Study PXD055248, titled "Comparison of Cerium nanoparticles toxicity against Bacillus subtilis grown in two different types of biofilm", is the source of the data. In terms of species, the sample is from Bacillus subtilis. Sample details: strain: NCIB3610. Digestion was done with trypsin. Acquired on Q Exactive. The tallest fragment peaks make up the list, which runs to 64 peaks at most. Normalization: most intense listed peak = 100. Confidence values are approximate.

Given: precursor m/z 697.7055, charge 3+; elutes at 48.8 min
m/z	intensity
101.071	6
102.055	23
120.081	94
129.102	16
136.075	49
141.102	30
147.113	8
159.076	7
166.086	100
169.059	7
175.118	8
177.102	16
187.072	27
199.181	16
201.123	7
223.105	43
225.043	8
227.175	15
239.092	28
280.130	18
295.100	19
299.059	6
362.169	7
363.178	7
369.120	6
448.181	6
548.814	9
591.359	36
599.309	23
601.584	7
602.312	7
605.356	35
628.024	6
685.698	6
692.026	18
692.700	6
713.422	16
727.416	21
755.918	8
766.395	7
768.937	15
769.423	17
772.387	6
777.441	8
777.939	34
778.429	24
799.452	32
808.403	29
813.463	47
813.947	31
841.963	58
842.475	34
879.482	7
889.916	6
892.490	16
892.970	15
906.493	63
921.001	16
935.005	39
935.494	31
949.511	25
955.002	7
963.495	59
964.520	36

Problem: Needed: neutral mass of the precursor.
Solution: Using (m/z − 1.00728) × 3, the mass is 2090.095 Da.

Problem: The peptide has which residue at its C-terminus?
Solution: The residue is phenylalanine (F).

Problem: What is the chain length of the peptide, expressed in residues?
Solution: Its length is 19 residues.

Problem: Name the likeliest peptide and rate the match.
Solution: LRTVENRLNIPFTAGEGGF
ID confidence: 0.99

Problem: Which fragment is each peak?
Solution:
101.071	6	?
102.055	23	E immonium
120.081	94	F immonium
129.102	16	?
136.075	49	?
141.102	30	?
147.113	8	?
159.076	7	int(GE-CO)
166.086	100	y1
169.059	7	int(GE-H2O)
175.118	8	?
177.102	16	?
187.072	27	int(GE)
199.181	16	?
201.123	7	int(TV)
223.105	43	y2
225.043	8	?
227.175	15	?
239.092	28	?
280.130	18	y3
295.100	19	?
299.059	6	?
362.169	7	?
363.178	7	?
369.120	6	?
448.181	6	y5-H2O
548.814	9	b9++
591.359	36	?
599.309	23	?
601.584	7	?
602.312	7	?
605.356	35	b10++
628.024	6	?
685.698	6	?
692.026	18	precursor-NH3+++
692.700	6	?
713.422	16	?
727.416	21	b12++
755.918	8	?
766.395	7	?
768.937	15	b13-H2O++
769.423	17	b13-NH3++
772.387	6	?
777.441	8	?
777.939	34	b13++
778.429	24	?
799.452	32	?
808.403	29	?
813.463	47	b14++
813.947	31	?
841.963	58	b15++
842.475	34	?
879.482	7	?
889.916	6	?
892.490	16	?
892.970	15	?
906.493	63	b16++
921.001	16	?
935.005	39	b17++
935.494	31	?
949.511	25	?
955.002	7	b18-NH3++
963.495	59	b18++
964.520	36	?

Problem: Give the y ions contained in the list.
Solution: y1, y2 and y3.

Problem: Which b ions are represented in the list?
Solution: b9, b10, b12, b13, b14, b15, b16, b17 and b18.

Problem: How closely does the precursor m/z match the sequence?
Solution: The calculated m/z equals 697.7042; accordingly, the error equals +1.8 ppm.